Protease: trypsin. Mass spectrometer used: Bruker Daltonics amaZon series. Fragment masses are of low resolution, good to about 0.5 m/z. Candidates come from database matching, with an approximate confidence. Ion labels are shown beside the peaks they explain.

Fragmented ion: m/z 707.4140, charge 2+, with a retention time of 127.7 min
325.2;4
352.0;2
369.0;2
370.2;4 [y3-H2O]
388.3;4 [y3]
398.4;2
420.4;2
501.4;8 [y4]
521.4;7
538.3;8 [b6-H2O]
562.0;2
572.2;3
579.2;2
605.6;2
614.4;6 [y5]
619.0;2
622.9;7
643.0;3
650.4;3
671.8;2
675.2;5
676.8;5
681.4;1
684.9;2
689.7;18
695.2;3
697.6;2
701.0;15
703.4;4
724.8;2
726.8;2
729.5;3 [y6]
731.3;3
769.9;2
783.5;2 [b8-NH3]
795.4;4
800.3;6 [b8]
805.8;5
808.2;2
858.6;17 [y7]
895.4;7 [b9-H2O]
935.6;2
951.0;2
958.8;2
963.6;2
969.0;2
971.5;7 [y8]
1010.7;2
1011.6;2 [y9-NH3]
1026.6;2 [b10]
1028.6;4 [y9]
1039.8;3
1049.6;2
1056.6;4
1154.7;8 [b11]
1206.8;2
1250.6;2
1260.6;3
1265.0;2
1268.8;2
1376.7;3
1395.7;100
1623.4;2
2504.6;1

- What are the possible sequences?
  {"LGTNGIEDIIQIK": "99%"}

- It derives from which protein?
  Malate dehydrogenase (mdh1, A0A975BMF4), residues 271 to 283.

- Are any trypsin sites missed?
  None were missed.